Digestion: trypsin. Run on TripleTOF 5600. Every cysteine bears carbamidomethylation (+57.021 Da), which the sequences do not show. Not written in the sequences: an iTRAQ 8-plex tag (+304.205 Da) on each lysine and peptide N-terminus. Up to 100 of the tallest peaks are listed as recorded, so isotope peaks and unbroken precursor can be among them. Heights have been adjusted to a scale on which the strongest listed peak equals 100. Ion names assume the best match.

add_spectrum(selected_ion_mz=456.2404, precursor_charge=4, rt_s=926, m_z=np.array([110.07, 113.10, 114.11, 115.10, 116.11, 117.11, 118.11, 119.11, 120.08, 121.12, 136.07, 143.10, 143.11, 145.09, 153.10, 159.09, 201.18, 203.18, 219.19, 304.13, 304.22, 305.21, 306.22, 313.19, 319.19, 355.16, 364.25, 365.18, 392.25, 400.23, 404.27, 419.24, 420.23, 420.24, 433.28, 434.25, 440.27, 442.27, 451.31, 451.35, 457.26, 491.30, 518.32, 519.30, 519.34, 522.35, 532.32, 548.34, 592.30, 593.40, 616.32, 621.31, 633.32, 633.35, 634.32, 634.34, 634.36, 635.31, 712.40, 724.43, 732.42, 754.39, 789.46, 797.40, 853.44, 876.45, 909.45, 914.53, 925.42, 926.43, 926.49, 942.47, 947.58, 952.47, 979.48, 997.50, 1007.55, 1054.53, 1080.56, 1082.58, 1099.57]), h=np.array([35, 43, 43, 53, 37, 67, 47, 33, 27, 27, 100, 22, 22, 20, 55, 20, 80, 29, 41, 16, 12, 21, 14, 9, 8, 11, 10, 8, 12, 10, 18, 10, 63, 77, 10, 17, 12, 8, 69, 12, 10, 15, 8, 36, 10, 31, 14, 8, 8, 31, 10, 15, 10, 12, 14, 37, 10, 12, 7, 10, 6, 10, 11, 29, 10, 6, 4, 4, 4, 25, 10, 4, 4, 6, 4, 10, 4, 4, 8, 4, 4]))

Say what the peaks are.
113.10 tag reporter, 114.11 tag reporter, 115.10 tag reporter, 116.11 tag reporter, 117.11 tag reporter, 118.11 tag reporter, 119.11 tag reporter, 121.12 tag reporter, 304.13 ATM internal, 305.21 whole tag, 392.25 a1, 420.24 b1, 451.31 y1, 519.30 b2, 522.35 y2, 593.40 y3, 616.32 b3-H2O, 634.34 b3, 724.43 y4, 797.40 b4, 926.43 b5, 979.48 b6-H2O, 1007.55 y7-H2O

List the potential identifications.
  DVDYEATMAAK - 99%

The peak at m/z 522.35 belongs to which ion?
m/z 522.35 is labelled y2, which refers to the last 2 residues (AK), charge 1+.